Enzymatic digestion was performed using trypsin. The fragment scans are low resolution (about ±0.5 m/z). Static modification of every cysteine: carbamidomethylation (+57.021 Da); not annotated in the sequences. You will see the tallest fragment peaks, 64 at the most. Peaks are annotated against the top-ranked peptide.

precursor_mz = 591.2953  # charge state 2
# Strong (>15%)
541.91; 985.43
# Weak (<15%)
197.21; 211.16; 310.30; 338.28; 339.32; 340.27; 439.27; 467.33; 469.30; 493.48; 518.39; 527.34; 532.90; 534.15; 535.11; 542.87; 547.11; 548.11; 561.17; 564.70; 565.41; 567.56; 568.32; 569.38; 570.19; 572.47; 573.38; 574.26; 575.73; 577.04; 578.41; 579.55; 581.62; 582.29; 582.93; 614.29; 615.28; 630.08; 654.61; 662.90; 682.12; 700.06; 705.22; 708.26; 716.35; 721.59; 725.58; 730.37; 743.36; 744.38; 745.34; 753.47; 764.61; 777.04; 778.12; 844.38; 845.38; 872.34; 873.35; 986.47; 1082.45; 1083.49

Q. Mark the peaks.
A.
y8^2+ 541.91
y7 985.43
y6 872.34
y5 743.36
y2 338.28
b7 844.38
y7 M+1 986.47
y4 614.29
precursor-H2O^2+ 582.29
y6 M+1 873.35
b5 568.32
y5 M+1 744.38
y8 1082.45
b7 M+1 845.38
b4 439.27
y7^2+ 493.48
y3 467.33
y4 M+1 615.28
y8 M+1 1083.49

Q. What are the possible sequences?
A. {"VPLEEFEYR": 0.99}